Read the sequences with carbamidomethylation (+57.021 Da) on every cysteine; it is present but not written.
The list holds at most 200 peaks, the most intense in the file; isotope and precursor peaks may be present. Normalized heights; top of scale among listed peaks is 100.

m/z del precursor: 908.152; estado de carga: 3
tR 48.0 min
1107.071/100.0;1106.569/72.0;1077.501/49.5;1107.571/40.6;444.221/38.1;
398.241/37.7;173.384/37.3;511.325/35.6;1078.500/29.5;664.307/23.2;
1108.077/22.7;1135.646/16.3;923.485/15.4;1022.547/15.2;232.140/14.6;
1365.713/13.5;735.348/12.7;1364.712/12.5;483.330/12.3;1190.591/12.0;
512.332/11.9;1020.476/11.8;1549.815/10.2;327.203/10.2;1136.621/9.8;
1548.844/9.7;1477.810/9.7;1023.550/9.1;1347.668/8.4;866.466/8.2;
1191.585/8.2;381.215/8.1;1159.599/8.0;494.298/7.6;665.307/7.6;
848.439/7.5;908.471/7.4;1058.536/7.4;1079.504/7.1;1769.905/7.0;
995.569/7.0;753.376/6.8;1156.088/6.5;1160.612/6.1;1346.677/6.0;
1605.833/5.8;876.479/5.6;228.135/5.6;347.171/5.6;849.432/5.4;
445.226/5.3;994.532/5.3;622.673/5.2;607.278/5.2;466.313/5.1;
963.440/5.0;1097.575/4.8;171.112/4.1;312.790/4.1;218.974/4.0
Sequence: LNVAIPPSSSPSILGVLGGDLAGYPN(deam)GR
Chance of being right: 98%
Runners-up: n/a
PTMs: deamidation on N26
Elemental formula: C121H196N32O39
Calculated mass: 2721.4337 Da
Bond coverage: 15 of 27
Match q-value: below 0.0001
Species: Ferrimicrobium acidiphilum
Measured neutral mass: 2721.434 Da
What each peak is: 171.112 int(VA), 228.135 b(2), 232.140 y(2), 327.203 b(3), 347.171 y(3), 381.215 b(4)-17, 398.241 b(4), 444.221 y(4), 445.226 y(4) M+1, 483.330 a(5), 494.298 b(5)-17, 511.325 b(5), 512.332 b(5) M+1, 607.278 y(5), 664.307 y(6), 665.307 y(6) M+1, 735.348 y(7), 848.439 y(8), 1020.476 y(10), 1077.501 y(11), 1078.500 y(11) M+1, 1079.504 y(11) M+2, 1097.575 y(23)-18(2+), 1106.569 y(23)(2+), 1107.071 y(23)(2+) M+1, 1107.571 y(23)(2+) M+2, 1108.077 y(23)(2+) M+3, 1190.591 y(12), 1191.585 y(12) M+1, 1346.677 y(14)

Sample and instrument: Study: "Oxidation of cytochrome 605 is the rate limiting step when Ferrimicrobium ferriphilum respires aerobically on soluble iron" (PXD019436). In terms of species, the sample is from Ferrimicrobium acidiphilum DSM 19497. Conditions of this sample: strain: DSM 19497; material: cells. Proteins were cut into peptides with trypsin. MS instrument: Orbitrap Fusion | fragmentation: HCD.